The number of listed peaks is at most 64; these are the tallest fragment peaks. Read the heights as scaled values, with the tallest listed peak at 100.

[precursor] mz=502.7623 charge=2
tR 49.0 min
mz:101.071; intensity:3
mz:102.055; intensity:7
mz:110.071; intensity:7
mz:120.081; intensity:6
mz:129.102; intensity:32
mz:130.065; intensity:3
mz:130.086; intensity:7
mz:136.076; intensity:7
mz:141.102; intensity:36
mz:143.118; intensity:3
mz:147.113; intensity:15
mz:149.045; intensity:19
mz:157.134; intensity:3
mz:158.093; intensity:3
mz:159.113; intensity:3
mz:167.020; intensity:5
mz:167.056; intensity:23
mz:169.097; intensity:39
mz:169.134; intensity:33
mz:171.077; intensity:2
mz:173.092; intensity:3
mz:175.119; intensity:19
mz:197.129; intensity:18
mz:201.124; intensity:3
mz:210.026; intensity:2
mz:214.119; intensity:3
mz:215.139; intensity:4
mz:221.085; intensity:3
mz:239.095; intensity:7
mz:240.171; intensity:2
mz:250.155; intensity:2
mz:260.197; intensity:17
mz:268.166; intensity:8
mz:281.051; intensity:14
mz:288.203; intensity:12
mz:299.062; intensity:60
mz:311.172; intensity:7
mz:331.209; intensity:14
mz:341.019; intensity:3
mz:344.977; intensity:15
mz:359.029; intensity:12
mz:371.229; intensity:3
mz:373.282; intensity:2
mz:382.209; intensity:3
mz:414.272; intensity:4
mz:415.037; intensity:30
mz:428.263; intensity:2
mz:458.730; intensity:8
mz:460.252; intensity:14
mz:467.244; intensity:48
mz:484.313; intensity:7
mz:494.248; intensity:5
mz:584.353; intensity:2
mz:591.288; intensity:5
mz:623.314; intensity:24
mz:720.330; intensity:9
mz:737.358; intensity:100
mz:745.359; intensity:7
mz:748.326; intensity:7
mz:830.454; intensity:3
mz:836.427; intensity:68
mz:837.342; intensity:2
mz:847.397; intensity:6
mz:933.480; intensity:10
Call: APVNYEGVR
Match confidence: near certain
Calculated mass: 1003.5087 Da
Mass error: +1.3 ppm
Matched peaks: y(6) 737.358, y(7) 836.427, y(8)²⁺ 467.244, b(2) 169.097, a(2) 141.102, int. PV-CO 169.134, y(5) 623.314, y(1) 175.119, int. PV 197.129, y(4) 460.252, y(3) 331.209, y(8) 933.480, y(6)-NH3 720.330, y(8)-NH3²⁺ 458.730, b(3) 268.166, int. PVN 311.172, imm(Y) 136.076, imm(E) 102.055, prec-NH3²⁺ 494.248, y(1)-NH3 158.093, b(4) 382.209, int. VN 214.119, a(3) 240.171, b(3)-H2O 250.155

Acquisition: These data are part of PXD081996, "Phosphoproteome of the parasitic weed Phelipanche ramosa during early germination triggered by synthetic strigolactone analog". The study examines protein phosphorylation changes in conditioned seeds of the root parasitic weed branched broomrape during early germination induced by the synthetic strigolactone analog rac-GR24. Conditioned seeds were treated with GR24 or water for 30 min and 6 h, and peptides before and after phosphopeptide enrichment were profiled. Only one run is deposited here. Experimental condition: organism: Phelipanche ramosa; material: seeds. Enzyme used for proteolysis: trypsin. Mass spectrometer: Orbitrap Exploris 240. Fragmentation method: HCD.